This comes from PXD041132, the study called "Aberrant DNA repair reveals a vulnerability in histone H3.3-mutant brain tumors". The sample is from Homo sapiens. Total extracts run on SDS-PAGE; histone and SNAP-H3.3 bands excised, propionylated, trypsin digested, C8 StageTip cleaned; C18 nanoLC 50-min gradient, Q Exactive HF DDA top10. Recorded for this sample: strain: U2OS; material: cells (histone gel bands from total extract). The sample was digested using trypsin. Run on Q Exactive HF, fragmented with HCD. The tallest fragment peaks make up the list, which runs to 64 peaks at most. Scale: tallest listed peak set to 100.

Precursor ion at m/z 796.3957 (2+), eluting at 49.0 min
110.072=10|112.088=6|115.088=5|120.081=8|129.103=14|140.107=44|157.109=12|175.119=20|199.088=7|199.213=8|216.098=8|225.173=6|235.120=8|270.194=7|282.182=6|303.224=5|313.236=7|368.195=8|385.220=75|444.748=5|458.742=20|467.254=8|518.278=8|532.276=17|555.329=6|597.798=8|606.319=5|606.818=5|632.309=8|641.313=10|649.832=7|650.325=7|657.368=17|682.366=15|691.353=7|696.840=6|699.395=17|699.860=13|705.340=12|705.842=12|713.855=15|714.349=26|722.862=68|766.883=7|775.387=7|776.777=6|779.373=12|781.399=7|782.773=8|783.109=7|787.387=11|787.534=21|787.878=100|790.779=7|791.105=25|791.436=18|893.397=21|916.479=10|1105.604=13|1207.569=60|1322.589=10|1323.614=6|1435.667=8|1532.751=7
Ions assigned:
| m/z | ion |
|---|---|
| 787.878 | precursor-NH3++ |
| 385.220 | b3 |
| 1207.569 | y10 |
| 893.397 | y7 |
| 458.742 | b8-NH3++ |
| 699.395 | b6 |
| 532.276 | b9-NH3++ |
| 682.366 | b6-NH3 |
| 713.855 | b12++ |
| 705.842 | b12-NH3++ iso1 |
| 705.340 | b12-NH3++ |
| 787.387 | precursor-H2O++ |
| 916.479 | b8-NH3 |
| 110.072 | imm(H) |
| 641.313 | b11-NH3++ |
| 1322.589 | y11 |
| 120.081 | imm(F) |
| 235.120 | internal PH |
| 1435.667 | y12 |
| 368.195 | b3-NH3 |
| 216.098 | internal SQ |
| 597.798 | b10-NH3++ |
| 467.254 | b8++ |
| 649.832 | b11++ |
| 270.194 | b2 |
| 112.088 | imm(R-NH3) |
| 606.818 | b10++ iso1 |
| 606.319 | b10++ |
Plausible peptides: {"RLDSARPHFMSQF": "99%"}
Modified residues: none
Formula: C70H106N22O19S
Calculated mass: 1590.7725 Da
Error: +2.7 ppm
Order not shown by the fragments: S4-R6, P7-H8, F9-M10